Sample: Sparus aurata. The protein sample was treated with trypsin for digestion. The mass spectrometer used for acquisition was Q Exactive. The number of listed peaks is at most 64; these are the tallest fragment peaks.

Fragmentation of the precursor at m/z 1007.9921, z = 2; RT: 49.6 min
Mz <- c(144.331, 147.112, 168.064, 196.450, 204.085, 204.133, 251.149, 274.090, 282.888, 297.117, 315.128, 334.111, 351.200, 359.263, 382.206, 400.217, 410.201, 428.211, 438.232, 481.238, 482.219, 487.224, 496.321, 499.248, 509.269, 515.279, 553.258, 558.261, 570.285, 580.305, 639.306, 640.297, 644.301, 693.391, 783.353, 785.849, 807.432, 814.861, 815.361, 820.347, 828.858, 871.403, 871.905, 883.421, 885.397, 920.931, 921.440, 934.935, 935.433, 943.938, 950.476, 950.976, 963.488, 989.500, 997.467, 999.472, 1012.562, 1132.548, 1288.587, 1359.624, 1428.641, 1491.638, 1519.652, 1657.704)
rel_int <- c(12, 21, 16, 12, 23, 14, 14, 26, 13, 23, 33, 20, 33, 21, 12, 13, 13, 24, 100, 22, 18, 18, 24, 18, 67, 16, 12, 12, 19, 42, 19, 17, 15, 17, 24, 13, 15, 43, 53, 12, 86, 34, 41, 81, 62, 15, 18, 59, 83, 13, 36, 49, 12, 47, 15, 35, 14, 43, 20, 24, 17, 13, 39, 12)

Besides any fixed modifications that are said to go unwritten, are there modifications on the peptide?
Yes, this peptide has carbamidomethylation on C13.

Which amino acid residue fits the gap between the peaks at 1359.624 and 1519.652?
The step is 160.028; cysteine (C) with carbamidomethylation has residue mass 160.031 and matches it.

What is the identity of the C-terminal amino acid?
Lysine, written K.

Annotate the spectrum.
| m/z | ion |
|---|---|
| 147.112 | y1 |
| 359.263 | y3 |
| 496.321 | y4 |
| 1132.548 | y9 |
| 950.476 | y16^2 |
| 487.224 | b4 |
| 558.261 | b5 |
| 883.421 | b8 |
| 997.467 | b9 |
| 1288.587 | b11 |
| 1359.624 | b12 |
| 1519.652 | b13 |
| 828.858 | b14^2 |
| 885.397 | b15^2 |
| 934.935 | b16^2 |
| 820.347 | b14-NH3^2 |
| 999.472 | p-NH3^2 |
| 482.219 | AC(cam)HL internal |
| 935.433 | b16^2 iso1 |
| 950.976 | y16^2 iso1 |

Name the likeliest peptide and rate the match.
#1 DNTRAPIDNYQAC(cam)HLVK (confidence 99%)

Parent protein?
Serotransferrin (Tf, F2YLA1), residues 236 to 252 (not unique: other genes encoding it, 1).